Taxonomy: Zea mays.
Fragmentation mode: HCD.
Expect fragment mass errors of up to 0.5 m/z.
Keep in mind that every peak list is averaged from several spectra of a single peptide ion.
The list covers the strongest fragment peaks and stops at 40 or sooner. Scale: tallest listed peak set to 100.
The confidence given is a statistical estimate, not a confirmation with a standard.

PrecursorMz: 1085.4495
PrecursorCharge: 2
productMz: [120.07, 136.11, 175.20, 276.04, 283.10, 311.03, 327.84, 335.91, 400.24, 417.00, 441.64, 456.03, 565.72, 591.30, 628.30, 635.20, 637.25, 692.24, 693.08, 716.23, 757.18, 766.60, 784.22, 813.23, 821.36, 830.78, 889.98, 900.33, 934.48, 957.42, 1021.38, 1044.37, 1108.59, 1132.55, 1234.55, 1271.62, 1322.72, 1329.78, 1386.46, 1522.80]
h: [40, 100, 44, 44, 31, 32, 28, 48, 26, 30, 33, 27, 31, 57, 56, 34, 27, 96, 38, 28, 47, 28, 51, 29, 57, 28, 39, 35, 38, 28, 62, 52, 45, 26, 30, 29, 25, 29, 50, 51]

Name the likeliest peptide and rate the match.
GDYFTAEDYSSIEGPSM[+15.9949]ER
ID confidence: 99%
Other contenders: none close

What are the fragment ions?
175.20 → y1
635.20 → y5
692.24 → y6
821.36 → y7
934.48 → y8
1021.38 → y9
1108.59 → y10
1271.62 → y11
1386.46 → y12
335.91 → b3
784.22 → b7
637.25 → b6-H2O
1044.37 → b9-H2O
120.07 → immonium F
136.11 → immonium Y
693.08 → y6 isotope

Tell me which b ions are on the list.
b3 and b7.

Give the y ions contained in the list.
y1, y5, y6, y7, y8, y9, y10, y11 and y12.

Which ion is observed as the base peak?
The annotation at m/z 136.11 is immonium Y, which stands for the immonium ion of tyrosine.